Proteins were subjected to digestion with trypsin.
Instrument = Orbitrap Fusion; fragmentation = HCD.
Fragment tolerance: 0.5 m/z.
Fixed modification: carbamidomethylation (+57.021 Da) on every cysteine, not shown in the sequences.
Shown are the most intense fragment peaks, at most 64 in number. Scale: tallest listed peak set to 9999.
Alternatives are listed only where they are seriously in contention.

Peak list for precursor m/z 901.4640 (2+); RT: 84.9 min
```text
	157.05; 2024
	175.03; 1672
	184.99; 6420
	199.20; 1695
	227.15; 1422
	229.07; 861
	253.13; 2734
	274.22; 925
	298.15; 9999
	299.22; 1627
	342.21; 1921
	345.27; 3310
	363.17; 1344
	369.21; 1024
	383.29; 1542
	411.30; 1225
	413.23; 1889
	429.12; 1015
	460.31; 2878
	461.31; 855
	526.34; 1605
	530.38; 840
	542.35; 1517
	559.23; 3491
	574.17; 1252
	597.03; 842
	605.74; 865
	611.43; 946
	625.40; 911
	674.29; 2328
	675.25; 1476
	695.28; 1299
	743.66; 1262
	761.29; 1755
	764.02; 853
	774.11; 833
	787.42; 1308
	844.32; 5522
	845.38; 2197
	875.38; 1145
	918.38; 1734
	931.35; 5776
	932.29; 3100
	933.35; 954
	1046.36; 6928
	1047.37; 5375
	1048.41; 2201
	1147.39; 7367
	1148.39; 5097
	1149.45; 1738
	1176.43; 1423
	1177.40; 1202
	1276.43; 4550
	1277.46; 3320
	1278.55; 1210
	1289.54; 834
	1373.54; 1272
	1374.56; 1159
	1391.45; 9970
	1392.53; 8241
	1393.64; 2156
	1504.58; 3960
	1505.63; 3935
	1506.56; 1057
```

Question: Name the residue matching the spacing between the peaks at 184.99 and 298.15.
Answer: Measured gap 113.16 versus residue mass 113.08: a match to leucine or isoleucine (L/I).

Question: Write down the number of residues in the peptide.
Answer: Its length is 17 residues.

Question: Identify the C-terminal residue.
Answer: Residue: arginine (R).

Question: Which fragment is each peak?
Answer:
175.03 y1 +R
345.27 y3 +AV
559.23 y5 +VD
674.29 y6 +D
787.42 y7 +L
844.32 y8 +G
931.35 y9 +S
1046.36 y10 +D
1147.39 y11 +T
574.17 y11(2+)
1276.43 y12 +E
1391.45 y13 +D
1504.58 y14 +L
184.99 b2 +LA
298.15 b3 +I
411.30 b4 +L
526.34 b5 +D
1373.54 y13-H2O
157.05 a2
845.38 y8 iso1
932.29 y9 iso1
1047.37 y10 iso1
1148.39 y11 iso1
1277.46 y12 iso1
1374.56 y13-H2O iso1
1392.53 y13 iso1
1505.63 y14 iso1

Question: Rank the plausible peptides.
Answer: LAILDETDSGLDVDAVR (prob. 99%)